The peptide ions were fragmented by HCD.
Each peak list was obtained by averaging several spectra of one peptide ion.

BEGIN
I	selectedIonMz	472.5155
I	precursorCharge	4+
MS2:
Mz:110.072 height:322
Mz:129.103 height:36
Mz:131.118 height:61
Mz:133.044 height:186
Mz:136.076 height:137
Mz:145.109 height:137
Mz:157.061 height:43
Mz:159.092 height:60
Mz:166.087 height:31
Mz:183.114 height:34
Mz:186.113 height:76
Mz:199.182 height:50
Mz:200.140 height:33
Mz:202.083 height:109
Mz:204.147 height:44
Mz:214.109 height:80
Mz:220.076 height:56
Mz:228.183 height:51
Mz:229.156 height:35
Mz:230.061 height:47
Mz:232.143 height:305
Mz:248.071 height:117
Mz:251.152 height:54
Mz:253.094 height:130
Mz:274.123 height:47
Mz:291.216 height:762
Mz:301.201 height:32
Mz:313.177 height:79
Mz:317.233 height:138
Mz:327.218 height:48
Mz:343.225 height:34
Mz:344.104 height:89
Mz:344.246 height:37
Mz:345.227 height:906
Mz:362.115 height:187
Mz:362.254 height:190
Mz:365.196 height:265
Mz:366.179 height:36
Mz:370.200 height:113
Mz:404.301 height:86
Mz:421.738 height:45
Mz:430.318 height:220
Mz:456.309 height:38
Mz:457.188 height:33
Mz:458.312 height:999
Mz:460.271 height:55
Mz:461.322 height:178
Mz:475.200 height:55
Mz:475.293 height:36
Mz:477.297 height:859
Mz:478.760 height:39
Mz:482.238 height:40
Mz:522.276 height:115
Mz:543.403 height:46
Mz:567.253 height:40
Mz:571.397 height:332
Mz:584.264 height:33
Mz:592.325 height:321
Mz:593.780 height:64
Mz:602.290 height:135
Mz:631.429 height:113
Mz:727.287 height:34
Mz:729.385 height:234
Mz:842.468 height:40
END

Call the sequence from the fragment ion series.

Precursor record: m/z 472.5155 | charge 4+ | neutral mass 1886.033 Da.

From the C-terminus, the y series, with water plus one proton (19.018) as its origin:
y1 291.216: +272.198 = K(+144.10)
y2 477.297: +186.081 = W
y3 592.325: +115.028 = D
y4 729.385: +137.060 = H
y5 842.468: +113.083 = L/I
From the final y ion to the full peptide (MH+): 1044.57 = residues not identified by this step

In the b series, reading runs from the N-terminus and begins at a proton (1.007):
b1 232.143: +231.136 = S with the terminal +144.10
b2 345.227: +113.084 = L/I
b3 458.312: +113.085 = L/I
b4 571.397: +113.085 = L/I

Across the two ladders, b 571.397 to the complement of y 842.468: 474.18 = residues not identified by this step

That gives [iTRAQ4plex]-SLLL[474.18]LHDWK[iTRAQ4plex]; these steps do not settle the rest. Mass does not tell L from I, so L stands for either.

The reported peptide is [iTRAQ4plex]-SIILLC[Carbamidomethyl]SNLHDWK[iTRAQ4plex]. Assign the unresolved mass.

The gap of 474.18 is LC[Carbamidomethyl]SN, calculated 474.190.
Its calculated mass is 1886.033 Da, and the precursor gives 1886.033.

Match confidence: very strong, 99%
Explained peaks:
110.07,Imm-H
133.04,Imm-C(cam)
145.11,intact tag
159.09,Imm-W
202.08,SN internal
204.15,a1
220.08,C[Carbamidomethyl]S-CO internal
230.06,C[Carbamidomethyl]S-H2O internal
232.14,b1
248.07,C[Carbamidomethyl]S internal
251.15,LH internal
253.09,HD internal
274.12,LC[Carbamidomethyl] internal
291.22,y1
317.23,a2
327.22,b2-H2O
344.10,C[Carbamidomethyl]SN-H2O internal
345.23,b2
362.12,C[Carbamidomethyl]SN internal
365.20,y4++
366.18,LHD internal
421.74,y5++
430.32,a3
458.31,b3
460.27,y2-NH3
475.20,LC[Carbamidomethyl]SN internal
477.30,y2
478.76,y6++
522.28,y7++
543.40,a4
571.40,b4
592.33,y3
593.78,y8-NH3++
602.29,y8++
729.39,y4
842.47,y5